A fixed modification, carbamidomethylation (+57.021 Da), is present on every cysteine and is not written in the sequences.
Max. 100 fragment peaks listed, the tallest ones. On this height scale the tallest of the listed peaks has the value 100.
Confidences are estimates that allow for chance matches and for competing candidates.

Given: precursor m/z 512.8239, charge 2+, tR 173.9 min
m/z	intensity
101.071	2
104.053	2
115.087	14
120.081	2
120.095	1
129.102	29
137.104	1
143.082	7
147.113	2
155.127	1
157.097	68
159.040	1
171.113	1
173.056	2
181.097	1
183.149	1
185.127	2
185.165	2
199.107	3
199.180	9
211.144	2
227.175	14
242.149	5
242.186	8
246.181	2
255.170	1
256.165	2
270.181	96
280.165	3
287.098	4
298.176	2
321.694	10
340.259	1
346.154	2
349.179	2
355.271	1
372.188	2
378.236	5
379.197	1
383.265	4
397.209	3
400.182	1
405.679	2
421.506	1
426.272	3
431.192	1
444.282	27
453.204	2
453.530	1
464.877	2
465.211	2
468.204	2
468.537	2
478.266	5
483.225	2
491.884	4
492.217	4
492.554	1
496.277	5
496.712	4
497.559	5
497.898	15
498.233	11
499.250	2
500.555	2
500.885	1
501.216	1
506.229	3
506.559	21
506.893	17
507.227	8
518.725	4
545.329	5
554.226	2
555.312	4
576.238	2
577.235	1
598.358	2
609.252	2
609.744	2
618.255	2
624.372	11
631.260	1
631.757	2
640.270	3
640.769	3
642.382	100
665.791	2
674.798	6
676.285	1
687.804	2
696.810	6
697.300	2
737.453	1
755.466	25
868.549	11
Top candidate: (+43.01)-LLLPTPTVK
Posterior probability: 99%
Elemental formula: C48H85N11O13 | Monoisotopic mass: 1023.6328 Da | Error: +0.4 ppm | Explained intensity: 66% | Bond coverage: 7 of 8 | Protein's organism: Homo sapiens | Neutral mass: 1023.633 Da | Order taken from the database: P6-T7
Ions assigned: y1 at 147.113; y2 at 246.181; y4 at 444.282; y5 at 545.329; y6 at 642.382; y6²⁺ at 321.694; y7 at 755.466; y7²⁺ at 378.236; y8 at 868.549; b1 at 157.097; b2 at 270.181; b3 at 383.265; y4-H2O at 426.272; y6-H2O at 624.372; y7-H2O at 737.453; a1 at 129.102; a2 at 242.186; a3 at 355.271; PT-CO internal at 171.113; PT-H2O internal at 181.097; LP-CO internal at 183.149; PT internal at 199.107; LL-CO internal at 199.180; LP internal at 211.144; LL internal at 227.175; PTV-H2O internal at 280.165; PTV internal at 298.176; PTPT internal at 397.209; PTPTV internal at 496.277

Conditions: The sample was prepared from Homo sapiens. Protease used: trypsin. How were the ions fragmented? By HCD.